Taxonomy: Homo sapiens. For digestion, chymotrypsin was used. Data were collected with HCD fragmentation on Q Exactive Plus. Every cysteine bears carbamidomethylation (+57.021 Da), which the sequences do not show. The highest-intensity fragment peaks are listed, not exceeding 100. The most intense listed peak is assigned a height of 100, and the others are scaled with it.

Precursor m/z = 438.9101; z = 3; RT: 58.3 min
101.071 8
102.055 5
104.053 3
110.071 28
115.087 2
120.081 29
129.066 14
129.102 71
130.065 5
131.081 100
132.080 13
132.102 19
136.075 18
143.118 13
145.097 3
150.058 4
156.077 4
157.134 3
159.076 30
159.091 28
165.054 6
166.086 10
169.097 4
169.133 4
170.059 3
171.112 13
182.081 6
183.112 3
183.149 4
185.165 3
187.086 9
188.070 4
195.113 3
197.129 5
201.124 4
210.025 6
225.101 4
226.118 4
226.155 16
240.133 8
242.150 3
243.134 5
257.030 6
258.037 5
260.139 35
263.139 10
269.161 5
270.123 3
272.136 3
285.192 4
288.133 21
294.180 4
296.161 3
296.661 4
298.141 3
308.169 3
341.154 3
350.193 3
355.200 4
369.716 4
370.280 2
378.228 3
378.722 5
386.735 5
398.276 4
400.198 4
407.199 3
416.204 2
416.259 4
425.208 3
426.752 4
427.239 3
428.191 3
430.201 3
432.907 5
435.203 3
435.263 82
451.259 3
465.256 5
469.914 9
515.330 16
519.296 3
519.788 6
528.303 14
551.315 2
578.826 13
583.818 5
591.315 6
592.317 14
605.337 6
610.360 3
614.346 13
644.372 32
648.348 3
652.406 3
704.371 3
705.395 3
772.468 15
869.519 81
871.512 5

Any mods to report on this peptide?
No.

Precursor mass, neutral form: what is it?
Result 1313.708 Da; calc: (m/z − 1.00728) × 3.

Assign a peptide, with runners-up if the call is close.
SATWPKEVRQL (prob. 99%)

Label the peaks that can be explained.
y1 (132.102), y3 (416.259), y4 (515.330), y5 (644.372), y6 (772.468), y6 2+ (386.735), y7 (869.519), y7 2+ (435.263), y8 2+ (528.303), y9 2+ (578.826), y10 2+ (614.346), b2 (159.076), b10 2+ (592.317), y2-H2O (242.150), y2-NH3 (243.134), y6-NH3 2+ (378.228), y7-NH3 2+ (426.752), y8-H2O 2+ (519.296), y8-NH3 2+ (519.788), y10-H2O 2+ (605.337), b4-H2O (428.191), a2 (131.081), precursor-H2O 3+ (432.907), internal-PK (226.155), internal-TW-CO (260.139), internal-TW-H2O (270.123), internal-TW (288.133), Imm-Q (101.071), Imm-E (102.055), Imm-W (159.091)

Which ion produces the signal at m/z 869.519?
m/z 869.519 corresponds to y7, i.e. the last 7 residues (PKEVRQL), charge 1+.

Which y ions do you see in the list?
y1, y3, y4, y5, y6, y7, y8, y9 and y10.

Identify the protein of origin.
Probable ATP-dependent RNA helicase DDX5 (DDX5, P17844), residues 279 to 289 (shared; other genes: 1).